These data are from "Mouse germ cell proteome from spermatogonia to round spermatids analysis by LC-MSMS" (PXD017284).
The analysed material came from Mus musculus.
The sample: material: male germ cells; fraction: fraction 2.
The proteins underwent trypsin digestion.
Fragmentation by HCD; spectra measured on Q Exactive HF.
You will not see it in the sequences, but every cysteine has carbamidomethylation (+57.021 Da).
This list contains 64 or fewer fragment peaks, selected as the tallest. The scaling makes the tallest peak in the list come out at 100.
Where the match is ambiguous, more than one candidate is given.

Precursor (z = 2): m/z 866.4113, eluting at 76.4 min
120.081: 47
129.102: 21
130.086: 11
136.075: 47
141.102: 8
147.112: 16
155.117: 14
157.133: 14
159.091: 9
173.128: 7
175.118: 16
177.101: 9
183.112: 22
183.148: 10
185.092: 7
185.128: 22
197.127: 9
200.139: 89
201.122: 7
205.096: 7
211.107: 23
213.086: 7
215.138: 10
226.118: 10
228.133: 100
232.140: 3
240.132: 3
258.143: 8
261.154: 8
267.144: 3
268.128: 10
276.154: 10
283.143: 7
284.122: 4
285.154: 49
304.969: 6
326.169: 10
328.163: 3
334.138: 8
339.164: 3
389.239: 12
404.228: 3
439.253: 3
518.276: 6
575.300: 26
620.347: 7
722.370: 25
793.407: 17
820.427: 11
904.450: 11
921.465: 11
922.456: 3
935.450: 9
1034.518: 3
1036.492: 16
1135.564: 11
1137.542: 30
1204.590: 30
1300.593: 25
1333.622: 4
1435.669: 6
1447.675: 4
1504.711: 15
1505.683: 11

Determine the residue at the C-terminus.
Lysine, symbol K.

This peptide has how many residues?
Peptide length = 15 residues.

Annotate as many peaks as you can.
y1 +K = 147.112, y2 +E = 276.154, y3 +L = 389.239, y4 +E = 518.276, y5 +G = 575.300, y6 +F = 722.370, y7 +A = 793.407, y8 +Q = 921.465, y9 +D = 1036.492, y10 +T = 1137.542, y11 +Y = 1300.593, y12 +F = 1447.675, b2 +NL = 228.133, b3 +G = 285.154, y1-H2O = 129.102, y1-NH3 = 130.086, y2-H2O = 258.143, y8-NH3 = 904.450, b2-NH3 = 211.107, b3-H2O = 267.144, b3-NH3 = 268.128, a2 = 200.139, internal-GF-CO = 177.101, internal-GF = 205.096, internal-FGE = 334.138, F immonium = 120.081, Y immonium = 136.075

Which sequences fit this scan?
NLGFYTDQAFGELEK
Posterior probability: 0.99
Runners-up: none close

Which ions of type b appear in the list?
b2 and b3.

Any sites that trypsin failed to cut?
Zero.